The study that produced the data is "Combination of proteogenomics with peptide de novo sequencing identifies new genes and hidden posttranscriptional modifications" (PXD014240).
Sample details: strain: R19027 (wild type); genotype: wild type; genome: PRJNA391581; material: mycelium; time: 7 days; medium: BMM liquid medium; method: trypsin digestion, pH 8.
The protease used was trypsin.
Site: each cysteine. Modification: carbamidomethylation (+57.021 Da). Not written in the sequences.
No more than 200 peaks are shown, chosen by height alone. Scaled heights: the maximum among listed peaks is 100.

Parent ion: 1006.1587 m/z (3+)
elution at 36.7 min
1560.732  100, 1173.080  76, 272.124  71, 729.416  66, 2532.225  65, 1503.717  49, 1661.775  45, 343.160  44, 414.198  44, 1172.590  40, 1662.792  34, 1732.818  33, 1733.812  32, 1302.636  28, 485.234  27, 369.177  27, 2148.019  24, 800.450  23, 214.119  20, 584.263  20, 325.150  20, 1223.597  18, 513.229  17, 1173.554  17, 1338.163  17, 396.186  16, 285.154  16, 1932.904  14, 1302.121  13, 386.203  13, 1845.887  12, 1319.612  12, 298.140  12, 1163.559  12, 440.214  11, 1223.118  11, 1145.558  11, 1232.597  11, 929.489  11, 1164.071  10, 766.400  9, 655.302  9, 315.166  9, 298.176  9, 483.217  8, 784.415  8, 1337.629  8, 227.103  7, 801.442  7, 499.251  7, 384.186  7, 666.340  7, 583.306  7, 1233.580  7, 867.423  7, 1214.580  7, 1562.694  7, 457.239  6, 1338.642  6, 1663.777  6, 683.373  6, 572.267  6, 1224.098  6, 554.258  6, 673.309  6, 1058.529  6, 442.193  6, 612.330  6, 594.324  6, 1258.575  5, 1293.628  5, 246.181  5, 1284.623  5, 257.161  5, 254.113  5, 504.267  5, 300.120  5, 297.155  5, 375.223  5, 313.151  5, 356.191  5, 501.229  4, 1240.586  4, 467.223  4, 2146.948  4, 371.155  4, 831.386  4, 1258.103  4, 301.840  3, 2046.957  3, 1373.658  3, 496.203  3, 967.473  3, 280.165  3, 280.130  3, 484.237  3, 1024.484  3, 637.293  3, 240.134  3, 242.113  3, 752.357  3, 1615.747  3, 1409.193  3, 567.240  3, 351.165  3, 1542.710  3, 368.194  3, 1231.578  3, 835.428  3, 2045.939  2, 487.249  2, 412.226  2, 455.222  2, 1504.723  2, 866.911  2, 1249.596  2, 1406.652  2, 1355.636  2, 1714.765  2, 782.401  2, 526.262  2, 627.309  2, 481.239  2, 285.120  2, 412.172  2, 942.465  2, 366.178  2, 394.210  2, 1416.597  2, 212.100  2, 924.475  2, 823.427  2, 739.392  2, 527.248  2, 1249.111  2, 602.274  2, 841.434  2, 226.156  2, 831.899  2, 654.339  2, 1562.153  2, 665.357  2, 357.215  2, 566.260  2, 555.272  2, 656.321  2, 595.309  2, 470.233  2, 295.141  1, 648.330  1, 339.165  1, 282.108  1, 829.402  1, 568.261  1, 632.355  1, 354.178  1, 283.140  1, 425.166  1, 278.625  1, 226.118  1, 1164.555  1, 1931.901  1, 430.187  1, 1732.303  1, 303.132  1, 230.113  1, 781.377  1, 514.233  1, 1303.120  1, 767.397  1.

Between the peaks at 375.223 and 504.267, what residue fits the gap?
Peak-to-peak difference 129.044; matches glutamate (E), residue mass 129.043.

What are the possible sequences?
AEAAAASTPVTNSLATGPSSSSEEAPKEEVK
Est. probability: 99%
Other contenders: none close

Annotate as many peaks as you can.
1560.73 is y15 | 272.12 is b3 | 729.42 is y6 | 2532.23 is y25 | 1503.72 is y14 | 1661.78 is y16 | 343.16 is b4 | 414.20 is b5 | 1172.59 is y23^2 | 1662.79 is y16 iso1 | 1732.82 is y17 | 1733.81 is y17 iso1 | 485.23 is b6 | 2148.02 is y21 | 800.45 is y7 | 214.12 is internal AAA | 325.15 is b4-H2O | 396.19 is b5-H2O | 285.15 is internal AAAA | 1932.90 is y19 | 1302.12 is y26^2 | 386.20 is a5 | 1845.89 is y18 | 1319.61 is y12 | 298.14 is internal EAP | 1163.56 is y23-H2O^2 | 1223.12 is y24^2 | 1145.56 is y10 | 1232.60 is y11 | 929.49 is y8 | 655.30 is b8-H2O | 315.17 is a4 | 298.18 is internal TPV | 1337.63 is y27^2 | 499.25 is internal PVTNS | 583.31 is internal PKEEV | 1214.58 is y11-H2O | 457.24 is a6 | 572.27 is b7 | 554.26 is b7-H2O | 673.31 is b8 | 1058.53 is y9 | 612.33 is internal PVTNSL | 1293.63 is y26-NH3^2 | 246.18 is y2 | 1284.62 is b14 | 254.11 is b3-H2O | 504.27 is y4 | 375.22 is y3 | 467.22 is b6-H2O | 831.39 is y16^2 | 1258.10 is y25-NH3^2 | 2046.96 is y20 | 280.17 is internal TPV-H2O | 280.13 is internal EAP-H2O | 484.24 is internal PKEE | 242.11 is internal GPS | 752.36 is y14^2 | 1542.71 is y15-H2O | 1504.72 is y14 iso1 | 866.91 is y17^2 | 1406.65 is y13 | 285.12 is internal TNS-H2O | 226.16 is internal PK | 357.22 is y3-H2O | 632.36 is y5 | 303.13 is internal TNS | 230.11 is internal AAS